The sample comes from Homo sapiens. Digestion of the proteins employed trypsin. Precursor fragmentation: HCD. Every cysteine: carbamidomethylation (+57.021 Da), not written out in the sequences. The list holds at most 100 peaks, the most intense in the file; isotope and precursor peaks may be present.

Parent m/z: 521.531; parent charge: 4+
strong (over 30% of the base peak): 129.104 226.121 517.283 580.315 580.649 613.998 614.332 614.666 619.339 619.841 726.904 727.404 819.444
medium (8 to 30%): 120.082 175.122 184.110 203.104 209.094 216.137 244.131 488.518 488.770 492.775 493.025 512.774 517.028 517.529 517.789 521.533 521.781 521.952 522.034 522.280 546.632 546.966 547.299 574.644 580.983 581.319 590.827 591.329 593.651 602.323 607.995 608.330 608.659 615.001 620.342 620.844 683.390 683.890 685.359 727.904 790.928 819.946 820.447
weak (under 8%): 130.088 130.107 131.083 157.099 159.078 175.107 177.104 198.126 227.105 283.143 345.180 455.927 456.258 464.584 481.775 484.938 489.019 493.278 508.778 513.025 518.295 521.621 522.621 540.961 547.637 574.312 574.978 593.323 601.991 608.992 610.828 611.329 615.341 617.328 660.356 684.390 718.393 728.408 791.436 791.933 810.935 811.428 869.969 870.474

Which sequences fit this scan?
DKTTGQSKGFAFISFHRR, 0.99

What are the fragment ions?
175.122 -> y1 | 481.775 -> y7^2 | 590.827 -> y9^2 | 619.339 -> y10^2 | 683.390 -> y11^2 | 455.927 -> y11^3 | 726.904 -> y12^2 | 484.938 -> y12^3 | 790.928 -> y13^2 | 819.444 -> y14^2 | 546.632 -> y14^3 | 869.969 -> y15^2 | 580.315 -> y15^3 | 613.998 -> y16^3 | 492.775 -> y17^4 | 244.131 -> b2 | 345.180 -> b3 | 685.359 -> y5-NH3 | 508.778 -> y8-NH3^2 | 610.828 -> y10-NH3^2 | 718.393 -> y12-NH3^2 | 810.935 -> y14-NH3^2 | 226.121 -> b2-H2O | 227.105 -> b2-NH3 | 216.137 -> a2 | 517.028 -> precursor-H2O^4 | 521.533 -> precursor^4 | 131.083 -> int. TG-CO | 159.078 -> int. TG | 203.104 -> int. TT | 120.082 -> F immonium | 456.258 -> y11^3 iso1 | 493.025 -> y17^4 iso1 | 493.278 -> y17^4 iso2 | 517.283 -> precursor-H2O^4 iso1 | 517.529 -> precursor-H2O^4 iso2 | 521.781 -> precursor^4 iso1 | 522.034 -> precursor^4 iso2 | 522.280 -> precursor^4 iso3 | 546.966 -> y14^3 iso1 | 547.299 -> y14^3 iso2 | 547.637 -> y14^3 iso3 | 580.649 -> y15^3 iso1 | 580.983 -> y15^3 iso2 | 581.319 -> y15^3 iso3 | 591.329 -> y9^2 iso1 | 611.329 -> y10-NH3^2 iso1 | 614.332 -> y16^3 iso1 | 614.666 -> y16^3 iso2 | 615.001 -> y16^3 iso3 | 619.841 -> y10^2 iso1 | 620.342 -> y10^2 iso2 | 620.844 -> y10^2 iso3 | 683.890 -> y11^2 iso1 | 684.390 -> y11^2 iso2 | 727.404 -> y12^2 iso1 | 727.904 -> y12^2 iso2 | 728.408 -> y12^2 iso3 | 791.436 -> y13^2 iso1 | 791.933 -> y13^2 iso2 | 819.946 -> y14^2 iso1 | 820.447 -> y14^2 iso2 | 870.474 -> y15^2 iso1